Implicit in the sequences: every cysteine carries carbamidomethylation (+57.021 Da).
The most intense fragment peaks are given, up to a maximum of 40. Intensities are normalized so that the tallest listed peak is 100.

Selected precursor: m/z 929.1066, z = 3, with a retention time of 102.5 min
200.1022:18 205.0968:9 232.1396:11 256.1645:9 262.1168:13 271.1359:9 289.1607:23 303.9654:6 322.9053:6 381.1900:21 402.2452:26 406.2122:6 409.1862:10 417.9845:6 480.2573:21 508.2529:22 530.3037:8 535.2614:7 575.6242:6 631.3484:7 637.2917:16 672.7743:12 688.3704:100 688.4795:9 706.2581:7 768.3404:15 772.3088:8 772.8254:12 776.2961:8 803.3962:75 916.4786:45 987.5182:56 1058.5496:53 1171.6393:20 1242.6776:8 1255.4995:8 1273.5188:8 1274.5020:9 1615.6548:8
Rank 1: GFGFVEMSSDSEAQAAIAALN[Deamidated]GTQLGGR
Confidence: 99%
Chemical formula: C118H185N33O43S
Calculated mass: 2784.3025 Da
Share of listed intensity explained: 83%
Cleavages seen: 18 of 27
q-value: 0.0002
Residues the ladder does not order: G1-F2, S8-A15, G27-R28
Fragment ions:
688.3704,y7
803.3962,y8
987.5182,y10
1058.5496,y11
916.4786,y9
402.2452,y4
289.1607,y3
508.2529,b5
381.1900,a4
480.2573,a5
1171.6393,y12
200.1022,int AQ
637.2917,b6
768.3404,b7
262.1168,b3
232.1396,y2
409.1862,b4
205.0968,b2
256.1645,int AAI
1255.4995,b12-H2O
1242.6776,y13
530.3037,y5
631.3484,y6

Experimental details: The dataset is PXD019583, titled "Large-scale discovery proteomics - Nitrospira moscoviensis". Sample: Nitrospira moscoviensis. Experimental condition: run type: fraction series; strain: M-1; genome: NZ_CP011801.1; material: cells; medium: NOB mineral salts medium with nitrite; setting: membrane bioreactor, steady state; extract: soluble protein fraction, high pH reversed-phase fractionated; fraction: high pH fraction 3. enzyme=trypsin. Spectra were acquired on Q Exactive.